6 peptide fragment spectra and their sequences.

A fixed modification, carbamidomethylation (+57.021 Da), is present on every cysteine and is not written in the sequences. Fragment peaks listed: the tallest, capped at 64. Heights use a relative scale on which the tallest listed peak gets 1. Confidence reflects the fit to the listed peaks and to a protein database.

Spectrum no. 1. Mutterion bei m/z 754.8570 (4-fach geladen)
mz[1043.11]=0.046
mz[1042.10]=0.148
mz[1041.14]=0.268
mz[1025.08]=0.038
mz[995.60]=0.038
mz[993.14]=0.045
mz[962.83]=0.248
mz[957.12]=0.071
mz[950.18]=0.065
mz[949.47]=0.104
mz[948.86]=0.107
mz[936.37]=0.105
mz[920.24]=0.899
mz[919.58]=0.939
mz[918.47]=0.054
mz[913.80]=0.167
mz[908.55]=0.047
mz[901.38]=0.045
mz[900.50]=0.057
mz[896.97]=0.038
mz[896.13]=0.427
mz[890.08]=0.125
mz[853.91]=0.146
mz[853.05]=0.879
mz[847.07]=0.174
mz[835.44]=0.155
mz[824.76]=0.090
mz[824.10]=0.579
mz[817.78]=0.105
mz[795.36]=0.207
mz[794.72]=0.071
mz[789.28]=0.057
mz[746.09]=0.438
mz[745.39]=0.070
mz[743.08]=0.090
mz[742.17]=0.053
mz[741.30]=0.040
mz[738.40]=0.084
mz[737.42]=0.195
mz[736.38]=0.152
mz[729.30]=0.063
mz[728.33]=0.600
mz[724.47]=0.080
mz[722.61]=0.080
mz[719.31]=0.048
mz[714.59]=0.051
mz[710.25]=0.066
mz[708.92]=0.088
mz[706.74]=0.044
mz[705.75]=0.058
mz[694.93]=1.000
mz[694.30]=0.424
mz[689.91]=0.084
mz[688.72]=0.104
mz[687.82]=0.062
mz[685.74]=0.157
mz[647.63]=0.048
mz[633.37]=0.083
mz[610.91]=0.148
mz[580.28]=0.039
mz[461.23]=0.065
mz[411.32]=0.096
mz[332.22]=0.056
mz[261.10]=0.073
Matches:
* MEAESSEATPSPSPAKPQTEEEKTLADR, probability 90%
Elemental formula: C124H202N34O51S | Error: +0.3 ppm | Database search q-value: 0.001 | Neutral mass: 3015.399 Da
Fragment annotation: 261.10 -> b2, 332.22 -> b3, 461.23 -> b4, 633.37 -> y17(3+), 708.92 -> y12(2+), 824.10 -> y23(3+), 835.44 -> b8, 853.05 -> y24(3+), 896.13 -> y25(3+), 900.50 -> y16(2+), 913.80 -> b18(2+) or y26-H2O(3+), 919.58 -> y26(3+), 936.37 -> b9, 948.86 -> y17(2+), 962.83 -> y27(3+), 1041.14 -> y19(2+)

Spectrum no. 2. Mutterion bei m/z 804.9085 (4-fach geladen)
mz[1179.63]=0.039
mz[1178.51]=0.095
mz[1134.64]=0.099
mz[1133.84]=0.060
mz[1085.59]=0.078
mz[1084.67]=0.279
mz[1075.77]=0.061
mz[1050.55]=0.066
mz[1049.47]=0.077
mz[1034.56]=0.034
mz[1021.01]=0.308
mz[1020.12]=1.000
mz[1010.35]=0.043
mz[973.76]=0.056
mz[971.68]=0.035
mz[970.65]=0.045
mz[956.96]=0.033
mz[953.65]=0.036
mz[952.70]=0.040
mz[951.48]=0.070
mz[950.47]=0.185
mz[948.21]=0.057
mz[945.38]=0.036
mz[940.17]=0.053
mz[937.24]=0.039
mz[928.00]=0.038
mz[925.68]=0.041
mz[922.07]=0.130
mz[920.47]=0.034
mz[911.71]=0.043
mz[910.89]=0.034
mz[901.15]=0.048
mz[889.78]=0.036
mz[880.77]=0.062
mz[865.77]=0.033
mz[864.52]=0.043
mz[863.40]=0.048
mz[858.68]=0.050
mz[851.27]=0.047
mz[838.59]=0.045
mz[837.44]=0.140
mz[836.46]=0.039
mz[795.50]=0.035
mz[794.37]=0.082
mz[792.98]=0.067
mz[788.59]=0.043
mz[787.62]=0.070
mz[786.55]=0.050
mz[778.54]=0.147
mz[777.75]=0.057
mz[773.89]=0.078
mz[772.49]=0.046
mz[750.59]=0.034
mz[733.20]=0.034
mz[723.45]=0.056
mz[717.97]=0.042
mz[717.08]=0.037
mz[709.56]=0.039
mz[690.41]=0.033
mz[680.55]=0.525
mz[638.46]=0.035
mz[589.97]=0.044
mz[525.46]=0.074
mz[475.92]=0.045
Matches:
* KGYEVLFLVEPVDEYCIQSLPEFEGKK, probability 99%
Elemental formula: C149H226N32O45S | Error: -1.6 ppm | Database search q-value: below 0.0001 | Neutral mass: 3215.605 Da
Fragment annotation: 680.55 -> y17(3+), 690.41 -> b6, 794.37 -> y20(3+), 837.44 -> b7, 838.59 -> b7 M+1, 922.07 -> y15(2+), 950.47 -> b8, 951.48 -> b8 M+1, 1020.12 -> y17(2+), 1034.56 -> y9, 1049.47 -> b9, 1084.67 -> y18(2+), 1178.51 -> b10, 1179.63 -> b10 M+1

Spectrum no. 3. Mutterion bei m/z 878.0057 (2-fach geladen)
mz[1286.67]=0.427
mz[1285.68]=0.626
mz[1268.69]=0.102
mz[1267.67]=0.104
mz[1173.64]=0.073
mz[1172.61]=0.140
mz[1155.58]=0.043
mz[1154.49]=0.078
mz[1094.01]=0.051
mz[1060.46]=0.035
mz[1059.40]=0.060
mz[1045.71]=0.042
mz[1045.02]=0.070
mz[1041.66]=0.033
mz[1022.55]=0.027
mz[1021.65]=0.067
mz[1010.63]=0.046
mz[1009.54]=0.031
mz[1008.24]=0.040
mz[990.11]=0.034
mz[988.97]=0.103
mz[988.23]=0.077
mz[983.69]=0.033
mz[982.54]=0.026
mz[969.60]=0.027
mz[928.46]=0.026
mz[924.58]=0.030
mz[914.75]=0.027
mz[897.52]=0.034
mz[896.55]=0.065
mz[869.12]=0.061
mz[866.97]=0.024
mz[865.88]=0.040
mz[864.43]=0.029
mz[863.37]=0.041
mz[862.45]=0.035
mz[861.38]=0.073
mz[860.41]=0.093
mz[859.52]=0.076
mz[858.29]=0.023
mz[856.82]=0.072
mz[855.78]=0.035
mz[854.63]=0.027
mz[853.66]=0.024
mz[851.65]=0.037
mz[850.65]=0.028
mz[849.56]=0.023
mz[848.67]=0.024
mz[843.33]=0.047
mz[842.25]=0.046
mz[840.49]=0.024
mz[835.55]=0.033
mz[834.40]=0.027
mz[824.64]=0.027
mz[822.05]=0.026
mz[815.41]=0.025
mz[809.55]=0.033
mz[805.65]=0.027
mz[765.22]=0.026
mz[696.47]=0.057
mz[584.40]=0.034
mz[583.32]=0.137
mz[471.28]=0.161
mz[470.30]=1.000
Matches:
* FQLEDLISLLLPPTR, probability 90%
Elemental formula: C82H135N19O23 | Error: -0.6 ppm | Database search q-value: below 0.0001 | Neutral mass: 1753.997 Da
Fragment annotation: 470.30 -> y4, 471.28 -> y4 M+1, 583.32 -> y5, 584.40 -> y5 M+1, 696.47 -> y6, 809.55 -> y7, 859.52 -> b7, 896.55 -> y8, 897.52 -> y8 M+1, 928.46 -> b8-H2O, 1009.54 -> y9, 1172.61 -> b10, 1173.64 -> b10 M+1, 1267.67 -> b11-H2O, 1285.68 -> b11, 1286.67 -> b11 M+1

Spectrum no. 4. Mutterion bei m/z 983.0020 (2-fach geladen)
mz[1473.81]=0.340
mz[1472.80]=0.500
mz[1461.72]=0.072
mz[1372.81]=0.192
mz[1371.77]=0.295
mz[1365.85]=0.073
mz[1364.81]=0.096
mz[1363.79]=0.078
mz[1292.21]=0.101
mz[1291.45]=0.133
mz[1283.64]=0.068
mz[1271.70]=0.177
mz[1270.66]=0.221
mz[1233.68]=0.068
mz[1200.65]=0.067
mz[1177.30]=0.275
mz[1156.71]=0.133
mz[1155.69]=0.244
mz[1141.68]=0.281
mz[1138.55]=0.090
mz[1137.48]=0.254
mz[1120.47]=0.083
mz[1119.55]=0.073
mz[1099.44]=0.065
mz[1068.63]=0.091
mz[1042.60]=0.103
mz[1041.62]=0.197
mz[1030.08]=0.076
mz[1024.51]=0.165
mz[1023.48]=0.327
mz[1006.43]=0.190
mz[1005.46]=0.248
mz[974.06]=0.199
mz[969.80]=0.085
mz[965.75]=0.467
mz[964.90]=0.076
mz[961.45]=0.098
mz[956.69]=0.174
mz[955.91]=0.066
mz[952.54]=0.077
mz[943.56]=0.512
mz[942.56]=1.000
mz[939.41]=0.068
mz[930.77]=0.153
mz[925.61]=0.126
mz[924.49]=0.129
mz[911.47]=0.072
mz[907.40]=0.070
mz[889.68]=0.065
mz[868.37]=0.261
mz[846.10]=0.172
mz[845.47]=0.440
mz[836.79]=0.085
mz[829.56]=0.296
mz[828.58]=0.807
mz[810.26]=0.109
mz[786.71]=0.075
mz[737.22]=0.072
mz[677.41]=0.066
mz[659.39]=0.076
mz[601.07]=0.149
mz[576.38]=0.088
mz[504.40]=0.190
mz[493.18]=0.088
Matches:
* ETYVTTDNVNPNLMLLK, probability 99%
Elemental formula: C86H141N21O29S | Error: -1.5 ppm | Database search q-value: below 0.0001 | Neutral mass: 1963.989 Da
Fragment annotation: 493.18 -> b4, 504.40 -> y4, 576.38 -> b5-H2O, 786.71 -> y14(2+), 810.26 -> b7, 828.58 -> y7, 829.56 -> y7 M+1, 907.40 -> b8-NH3, 924.49 -> b8, 942.56 -> y8, 943.56 -> y8 M+1, 974.06 -> parent-H2O(2+), 1005.46 -> b9-H2O, 1023.48 -> b9, 1024.51 -> b9 M+1, 1041.62 -> y9, 1042.60 -> y9 M+1, 1119.55 -> b10-H2O, 1120.47 -> b10-NH3, 1137.48 -> b10, 1138.55 -> b10 M+1, 1155.69 -> y10, 1156.71 -> y10 M+1, 1270.66 -> y11, 1271.70 -> y11 M+1, 1371.77 -> y12, 1372.81 -> y12 M+1, 1461.72 -> b13, 1472.80 -> y13, 1473.81 -> y13 M+1

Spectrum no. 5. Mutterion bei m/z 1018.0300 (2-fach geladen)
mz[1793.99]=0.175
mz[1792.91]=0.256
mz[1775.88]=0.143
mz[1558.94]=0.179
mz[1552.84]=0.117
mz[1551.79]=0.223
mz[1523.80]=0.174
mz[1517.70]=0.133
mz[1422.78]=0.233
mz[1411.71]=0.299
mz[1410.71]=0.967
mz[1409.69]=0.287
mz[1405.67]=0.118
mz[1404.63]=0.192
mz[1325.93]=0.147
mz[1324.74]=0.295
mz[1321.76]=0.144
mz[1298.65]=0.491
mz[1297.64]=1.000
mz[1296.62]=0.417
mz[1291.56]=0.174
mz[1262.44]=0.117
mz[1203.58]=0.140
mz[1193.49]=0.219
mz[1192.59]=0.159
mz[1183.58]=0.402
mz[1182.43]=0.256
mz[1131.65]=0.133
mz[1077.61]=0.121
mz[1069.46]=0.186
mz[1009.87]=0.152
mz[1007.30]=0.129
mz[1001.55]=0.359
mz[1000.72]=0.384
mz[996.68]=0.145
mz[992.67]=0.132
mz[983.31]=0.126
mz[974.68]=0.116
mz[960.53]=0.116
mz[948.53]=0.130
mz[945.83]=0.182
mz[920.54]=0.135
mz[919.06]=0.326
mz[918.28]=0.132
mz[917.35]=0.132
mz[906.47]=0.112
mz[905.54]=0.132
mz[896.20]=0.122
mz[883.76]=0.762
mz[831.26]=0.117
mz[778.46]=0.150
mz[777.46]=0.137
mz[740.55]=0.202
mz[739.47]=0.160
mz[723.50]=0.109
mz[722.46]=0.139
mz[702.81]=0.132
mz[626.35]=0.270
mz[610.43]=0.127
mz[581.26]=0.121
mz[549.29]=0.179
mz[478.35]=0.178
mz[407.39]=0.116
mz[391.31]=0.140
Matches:
* VNLDAIINNYQDLASFPK, probability 90%
Elemental formula: C92H143N23O29 | Error: +1.6 ppm | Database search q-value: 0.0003 | Neutral mass: 2034.045 Da
Fragment annotation: 391.31 -> y3, 478.35 -> y4, 549.29 -> y5, 626.35 -> b6, 722.46 -> b7-NH3, 739.47 -> b7, 777.46 -> y7, 905.54 -> y8, 1182.43 -> y10, 1296.62 -> y11, 1409.69 -> y12

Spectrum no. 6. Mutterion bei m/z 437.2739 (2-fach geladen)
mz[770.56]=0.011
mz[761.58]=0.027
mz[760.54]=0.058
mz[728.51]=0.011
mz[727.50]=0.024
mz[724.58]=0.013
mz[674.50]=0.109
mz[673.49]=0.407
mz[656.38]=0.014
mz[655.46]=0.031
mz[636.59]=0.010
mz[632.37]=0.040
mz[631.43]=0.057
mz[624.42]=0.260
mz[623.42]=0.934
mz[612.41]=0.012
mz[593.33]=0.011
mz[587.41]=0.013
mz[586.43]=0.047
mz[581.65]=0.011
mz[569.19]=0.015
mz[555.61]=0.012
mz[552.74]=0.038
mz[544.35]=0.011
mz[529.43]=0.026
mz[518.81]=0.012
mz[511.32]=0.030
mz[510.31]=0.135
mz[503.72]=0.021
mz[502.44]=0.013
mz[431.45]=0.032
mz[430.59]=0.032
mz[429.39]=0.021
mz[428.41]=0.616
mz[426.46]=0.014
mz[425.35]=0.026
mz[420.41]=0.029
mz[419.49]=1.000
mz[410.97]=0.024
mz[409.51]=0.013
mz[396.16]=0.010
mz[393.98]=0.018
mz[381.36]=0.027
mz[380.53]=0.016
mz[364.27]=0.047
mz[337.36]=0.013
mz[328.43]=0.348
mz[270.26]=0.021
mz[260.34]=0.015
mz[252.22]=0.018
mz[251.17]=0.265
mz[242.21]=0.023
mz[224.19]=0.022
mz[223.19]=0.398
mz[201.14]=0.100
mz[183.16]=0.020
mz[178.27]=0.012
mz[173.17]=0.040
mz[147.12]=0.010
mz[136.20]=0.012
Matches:
* LSSGVAVLK, probability 99%
Elemental formula: C39H72N10O12 | Error: +0.1 ppm | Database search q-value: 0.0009 | Neutral mass: 872.533 Da
Fragment annotation: 173.17 -> a2, 183.16 -> b2-H2O, 201.14 -> b2, 242.21 -> y2-H2O, 270.26 -> b3-H2O, 328.43 -> y7-H2O(2+), 428.41 -> parent-H2O(2+), 529.43 -> y5, 655.46 -> y7-H2O, 656.38 -> y7-H2O M+1, 673.49 -> y7, 674.50 -> y7 M+1, 727.50 -> b8, 728.51 -> b8 M+1, 760.54 -> y8, 761.58 -> y8 M+1

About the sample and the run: This sample is of Magallana gigas origin. The study asks how hypoxia-reoxygenation stress changes mitochondrial function and the mitochondrial proteome and phosphoproteome of the hypoxia-tolerant Pacific oyster. Gill mitochondria from oysters exposed to normoxia (control), 24 h hypoxia, or hypoxia followed by 1 h reoxygenation were analysed. Total mitochondrial proteome (n=3 per condition) and phosphoprotein-enriched fractions (n=5 per condition) were measured. For digestion, trypsin was used. MS2 resolution: low (0.5 m/z tolerance).